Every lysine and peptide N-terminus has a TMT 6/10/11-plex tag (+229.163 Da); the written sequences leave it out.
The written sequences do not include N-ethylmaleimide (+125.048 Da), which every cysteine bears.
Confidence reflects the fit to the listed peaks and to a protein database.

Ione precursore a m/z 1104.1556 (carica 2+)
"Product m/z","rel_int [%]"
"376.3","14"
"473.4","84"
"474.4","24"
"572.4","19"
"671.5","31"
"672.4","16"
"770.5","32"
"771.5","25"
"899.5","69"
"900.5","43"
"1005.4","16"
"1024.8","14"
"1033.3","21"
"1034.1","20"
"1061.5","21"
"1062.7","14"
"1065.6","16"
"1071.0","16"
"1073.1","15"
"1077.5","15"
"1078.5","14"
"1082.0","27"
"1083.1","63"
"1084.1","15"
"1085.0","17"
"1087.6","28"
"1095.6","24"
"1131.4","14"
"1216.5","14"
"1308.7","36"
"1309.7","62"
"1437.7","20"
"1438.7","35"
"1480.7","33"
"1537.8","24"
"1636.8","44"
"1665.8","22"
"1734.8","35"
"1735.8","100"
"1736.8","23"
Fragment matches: 473.4 is y2; 899.5 is b6; 900.5 is b6 13C; 1308.7 is y10; 1734.8 is b14; 770.5 is b5; 671.5 is y4 or b4; 474.4 is y2 13C; 1437.7 is y11; 572.4 is y3; 1077.5 is b8-H2O; 376.3 is y1
What it could be: {"ITVQVEPVCGVGVVPK": "highly likely"}
Mods: only the fixed ones
Formula: C95[13C]8H173N21[15N]2O27S
Explained intensity: 36%
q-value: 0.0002
Organism: Mus musculus

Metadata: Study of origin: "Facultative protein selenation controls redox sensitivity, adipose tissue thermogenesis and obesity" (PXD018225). The sample is from Mus musculus. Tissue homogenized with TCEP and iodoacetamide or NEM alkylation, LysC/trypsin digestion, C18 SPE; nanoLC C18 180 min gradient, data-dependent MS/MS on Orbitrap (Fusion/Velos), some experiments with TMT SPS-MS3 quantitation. Proteins were digested with trypsin. Peptides were fragmented with CID and the spectra were recorded on LTQ Orbitrap Velos. Low-resolution MS/MS; allow 0.5 m/z on fragment masses.